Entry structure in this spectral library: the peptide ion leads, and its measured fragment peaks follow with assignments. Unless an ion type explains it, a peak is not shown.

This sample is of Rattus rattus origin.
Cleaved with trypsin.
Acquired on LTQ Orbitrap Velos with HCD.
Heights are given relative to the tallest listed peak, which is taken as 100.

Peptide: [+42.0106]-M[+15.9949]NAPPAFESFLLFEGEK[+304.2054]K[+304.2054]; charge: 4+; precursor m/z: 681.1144
102.06 4 Imm-E
141.10 10 int. AP-CO
158.09 12 int. NA-CO
162.06 6 a1
169.10 14 int. AP
186.09 6 int. NA
190.05 100 b1
195.11 4 int. PP
233.16 7 int. FL-CO
240.10 5 b2-CH4SO
261.16 5 int. FL
266.15 18 int. APP
277.12 7 int. FE
283.14 4 int. NAP
304.10 67 b2
305.21 7 whole tag
311.14 7 b3-CH4SO
316.17 5 int. PAF
346.14 5 int. FES-H2O
348.19 4 int. SFL
364.15 3 int. FES
375.13 29 b3
413.22 16 int. PPAF
442.31 9 y2++
445.21 7 int. PAFE
451.32 27 y1
535.34 25 y4++
542.26 20 int. PPAFE
590.86 7 y5-H2O++
599.86 11 y5++
629.29 11 int. PPAFES
673.40 25 y6++
729.94 15 y7++
783.11 26 y15+++
786.48 4 y8++
786.98 5 y8++ iso1
894.52 4 y10-H2O++
1041.59 8 y12++
1069.68 4 y4
Chance of being right: 99%

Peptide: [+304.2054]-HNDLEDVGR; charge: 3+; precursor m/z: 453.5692
102.06 6 Imm-E
110.07 100 Imm-H
112.09 4 Imm-R-NH3
157.10 4 int. VG
158.09 17 y1-NH3
175.12 27 y1
201.12 8 int. DL-CO
215.11 15 y2-NH3
221.64 29 b1++
227.07 4 int. ED-H2O
229.12 4 int. DL
230.08 8 int. ND
232.14 11 y2
243.14 3 int. LE
245.08 7 int. ED
269.65 3 b2-H2O++
278.66 16 b2++
305.21 7 whole tag
314.18 6 y3-NH3
327.17 3 b3-H2O++
327.66 13 b3-NH3++
331.21 61 y3
336.17 27 b3++
358.16 8 int. DLE
414.27 6 a1
442.27 13 b1
446.24 16 y4
557.27 6 y5-H2O
575.28 13 y5
671.34 3 b3
688.36 11 y6
803.39 3 y7
Chance of being right: 99%